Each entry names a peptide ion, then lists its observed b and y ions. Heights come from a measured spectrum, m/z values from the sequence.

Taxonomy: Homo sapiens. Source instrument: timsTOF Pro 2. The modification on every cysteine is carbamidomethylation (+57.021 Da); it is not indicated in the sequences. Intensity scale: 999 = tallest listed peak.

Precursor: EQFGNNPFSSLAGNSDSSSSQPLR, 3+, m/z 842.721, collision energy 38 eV
385.2558 448 (y(3))
576.2413 735 (b(5))
589.2758 999 (y(11)^2+)
600.3464 655 (y(5))
687.3784 620 (y(6))
690.2842 999 (b(6))
774.4105 746 (y(7))
787.3369 345 (b(7))
861.4424 666 (y(8))
976.4694 528 (y(9))
1021.4374 723 (b(9))
1063.5015 379 (y(10))
1221.5535 712 (b(11))
1234.5658 494 (y(12))
1305.6029 517 (y(13))

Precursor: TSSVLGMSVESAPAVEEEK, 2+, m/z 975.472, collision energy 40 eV
276.1554 876 (y(2))
375.1874 814 (b(4))
488.2715 358 (b(5))
534.2406 481 (y(4))
545.2930 493 (b(6))
676.3334 617 (b(7))
763.3655 641 (b(8))
801.3989 481 (y(7))
862.4339 592 (b(9))
872.4360 579 (y(8))
959.4680 493 (y(9))
991.4765 999 (b(10))
1078.5085 530 (b(11))
1088.5106 111 (y(10))
1187.5790 506 (y(11))
1274.6111 111 (y(12))
1317.6355 382 (b(14))
1462.6730 567 (y(14))
1575.7571 542 (y(15))
1674.7891 382 (b(17))

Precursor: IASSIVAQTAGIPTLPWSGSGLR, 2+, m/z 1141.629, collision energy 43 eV
472.2766 643 (b(5))
489.2780 643 (y(5))
571.3450 787 (b(6))
576.3100 500 (y(6))
642.3821 296 (b(7))
770.4407 356 (b(8))
859.4421 567 (y(8))
871.4883 931 (b(9))
942.5255 195 (b(10))
999.5469 161 (b(11))
1112.6310 694 (b(12))
1170.6266 999 (y(11))
1283.7107 313 (y(12))
1310.7314 339 (b(14))
1340.7321 76 (y(13))
1411.7693 330 (y(14))
1423.8156 322 (b(15))
1512.8169 584 (y(15))

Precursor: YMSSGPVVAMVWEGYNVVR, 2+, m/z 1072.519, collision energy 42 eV
487.2987 640 (y(4))
707.3835 827 (y(6))
821.3862 765 (b(8))
836.4261 593 (y(7))
892.4233 999 (b(9))
1022.5054 749 (y(8))
1023.4638 593 (b(10))
1122.5322 983 (b(11))
1252.6143 390 (y(10))
1323.6514 375 (y(11))

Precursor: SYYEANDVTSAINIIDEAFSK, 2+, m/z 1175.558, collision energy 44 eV
251.1026 295 (b(2))
381.2133 436 (y(3))
414.1660 619 (b(3))
452.2504 676 (y(4))
543.2086 718 (b(4))
581.2930 394 (y(5))
614.2457 957 (b(5))
696.3199 999 (y(6))
728.2886 746 (b(6))
809.4039 450 (y(7))
843.3156 872 (b(7))
922.4880 408 (y(8))
942.3840 844 (b(8))
1036.5310 844 (y(9))
1043.4316 141 (b(9))
1130.4636 141 (b(10))
1149.6150 788 (y(10))
1201.5007 127 (b(11))
1220.6521 380 (y(11))
1307.6842 633 (y(12))
1314.5848 619 (b(12))
1408.7318 647 (y(13))
1428.6278 591 (b(13))
1507.8003 352 (y(14))
1541.7118 324 (b(14))

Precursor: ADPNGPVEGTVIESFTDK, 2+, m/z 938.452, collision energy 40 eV
398.1670 258 (b(4))
455.1885 411 (b(5))
552.2413 282 (b(6))
597.2878 330 (y(5))
651.3097 89 (b(7))
726.3304 604 (y(6))
780.3522 370 (b(8))
839.4146 999 (y(7))
938.4214 185 (b(10))
938.4829 483 (y(8))
1037.4899 274 (b(11))
1096.5521 403 (y(10))
1150.5739 427 (b(12))
1225.5947 201 (y(11))
1478.7373 72 (y(14))
1592.7803 81 (y(15))

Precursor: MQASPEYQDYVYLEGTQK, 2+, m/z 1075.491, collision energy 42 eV
260.1064 999 (b(2))
331.1435 818 (b(3))
418.1755 883 (b(4))
433.2405 578 (y(4))
515.2283 503 (b(5))
562.2831 710 (y(5))
644.2708 438 (b(6))
675.3672 371 (y(6))
807.3342 512 (b(7))
838.4305 339 (y(7))
935.3928 685 (b(8))
1100.5623 281 (y(9))
1215.5892 305 (y(10))

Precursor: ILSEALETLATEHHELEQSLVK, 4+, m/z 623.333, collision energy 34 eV
610.3251 80 (y(10)^2+)
627.3712 477 (b(6))
725.3702 813 (y(12)^2+)
756.4138 707 (b(7))
760.8888 469 (y(13)^2+)
816.4825 380 (y(7))
817.4308 999 (y(14)^2+)
867.9547 831 (y(15)^2+)
932.4760 469 (y(16)^2+)
989.0180 310 (y(17)^2+)
1082.5841 159 (y(9))
1219.6429 195 (y(10))

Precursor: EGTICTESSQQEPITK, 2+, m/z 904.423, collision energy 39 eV
248.1605 500 (y(2))
401.2031 652 (b(4))
458.2973 569 (y(4))
561.2337 930 (b(5))
587.3399 583 (y(5))
715.3985 846 (y(6))
843.4570 999 (y(7))
878.3560 652 (b(8))
930.4891 805 (y(8))
965.3881 472 (b(9))
1017.5211 943 (y(9))
1146.5637 611 (y(10))
1221.5052 319 (b(11))
1247.6113 555 (y(11))
1350.5479 125 (b(12))
1520.7261 291 (y(13))

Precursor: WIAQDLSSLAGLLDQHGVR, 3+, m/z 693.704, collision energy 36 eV
274.1874 999 (y(2))
300.1707 529 (b(2))
331.2088 627 (y(3))
468.2677 794 (y(4))
499.2664 735 (b(4))
596.3263 852 (y(5))
614.2933 460 (b(5))
633.3517 509 (y(12)^2+)
676.8677 695 (y(13)^2+)
711.3533 597 (y(6))
733.4097 715 (y(14)^2+)
790.9232 627 (y(15)^2+)
824.4373 646 (y(7))
890.4710 774 (y(17)^2+)
903.4626 519 (b(17)^2+)
947.0131 460 (y(18)^2+)
994.5428 852 (y(9))
1065.5800 284 (y(10))
1178.6641 500 (y(11))
1265.6960 744 (y(12))
1352.7281 88 (y(13))